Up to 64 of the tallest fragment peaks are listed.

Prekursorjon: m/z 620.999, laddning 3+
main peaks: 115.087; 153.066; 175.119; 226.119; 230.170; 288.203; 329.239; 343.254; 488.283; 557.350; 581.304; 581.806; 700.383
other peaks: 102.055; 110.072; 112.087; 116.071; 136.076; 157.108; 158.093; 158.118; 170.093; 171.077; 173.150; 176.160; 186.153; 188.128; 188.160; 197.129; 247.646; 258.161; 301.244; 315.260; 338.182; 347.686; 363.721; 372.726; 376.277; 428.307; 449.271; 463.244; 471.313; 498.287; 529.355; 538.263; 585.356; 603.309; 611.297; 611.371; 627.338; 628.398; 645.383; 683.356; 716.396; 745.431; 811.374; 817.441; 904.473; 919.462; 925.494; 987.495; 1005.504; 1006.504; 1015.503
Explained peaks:
175.119: y1
247.646: y3++
347.686: y5++
581.304: y9++
343.254: b1
471.313: b2
585.356: b3
700.383: b4
925.494: b6
157.108: y1-H2O
158.093: y1-NH3
919.462: y7-NH3
683.356: b4-NH3
315.260: a1
102.055: E immonium
112.087: R-NH3 immonium
136.076: Y immonium
230.170: tag ion
581.806: y9++ 13C
Plausible peptides:
- [+229.1629]-LQNDPQLEAEYRR (almost certain)
Molecular formula: C77[13C]4H130N23[15N]O26
Intensity explained: 49%
Bond coverage: 8 of 12
Taxon: Mus musculus
Observed mass: 1859.975 Da
Order not fixed by the main ion series: P5-Q6, L7-E8, A9-E10, Y11-R12

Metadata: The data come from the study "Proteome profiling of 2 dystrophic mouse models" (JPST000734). Derived from Mus musculus. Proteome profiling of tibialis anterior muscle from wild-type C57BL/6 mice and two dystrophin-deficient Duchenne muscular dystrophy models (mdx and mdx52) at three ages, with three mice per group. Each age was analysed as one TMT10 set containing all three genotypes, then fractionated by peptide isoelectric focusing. Conditions of this sample: strain: C57BL/6 background; material: tibialis anterior muscle; health: mixed: healthy and Duchenne muscular dystrophy models; time: 16 weeks of age; multiplexed genotypes: wild type, mdx, mdx52 (3 mice each); fraction: IEF fraction 61. The digest was prepared with trypsin. The measurements used Q Exactive as the mass spectrometer and HCD for fragmentation.